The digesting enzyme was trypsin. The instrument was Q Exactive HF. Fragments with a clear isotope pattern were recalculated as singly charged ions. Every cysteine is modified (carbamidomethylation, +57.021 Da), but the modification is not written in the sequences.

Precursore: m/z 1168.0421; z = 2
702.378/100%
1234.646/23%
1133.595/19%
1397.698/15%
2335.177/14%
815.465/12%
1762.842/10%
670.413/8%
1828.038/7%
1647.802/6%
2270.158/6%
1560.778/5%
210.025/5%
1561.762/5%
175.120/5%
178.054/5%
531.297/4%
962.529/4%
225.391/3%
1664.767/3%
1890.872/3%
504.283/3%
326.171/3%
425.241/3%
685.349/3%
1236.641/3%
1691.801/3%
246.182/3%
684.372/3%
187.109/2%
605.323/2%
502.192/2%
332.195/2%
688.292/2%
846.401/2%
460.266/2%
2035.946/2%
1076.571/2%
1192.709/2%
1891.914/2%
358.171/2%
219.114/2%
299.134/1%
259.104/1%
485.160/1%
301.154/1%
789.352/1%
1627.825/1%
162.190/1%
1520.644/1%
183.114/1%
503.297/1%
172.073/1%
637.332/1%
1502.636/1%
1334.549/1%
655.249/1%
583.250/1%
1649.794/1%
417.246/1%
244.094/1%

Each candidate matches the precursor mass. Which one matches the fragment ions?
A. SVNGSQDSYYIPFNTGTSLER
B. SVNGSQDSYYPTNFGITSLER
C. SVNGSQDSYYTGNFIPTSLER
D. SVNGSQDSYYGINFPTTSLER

Candidate C, SVNGSQDSYYTGNFIPTSLER.

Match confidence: 99%
Interpreted peaks:
ion	m/z
y6	702.378
y11	1234.646
y10	1133.595
y12	1397.698
y7	815.465
y15	1762.842
y14	1647.802
y13	1560.778
y1	175.120
y8	962.529
y16	1890.872
y4	504.283
y6-NH3	685.349
y6-H2O	684.372
b2	187.109
y5	605.323
b7	688.292
y9	1076.571
b4	358.171
internal NGS	259.104
b3	301.154
b14	1520.644
internal NG	172.073
b14-H2O	1502.636
y3	417.246
internal QD	244.094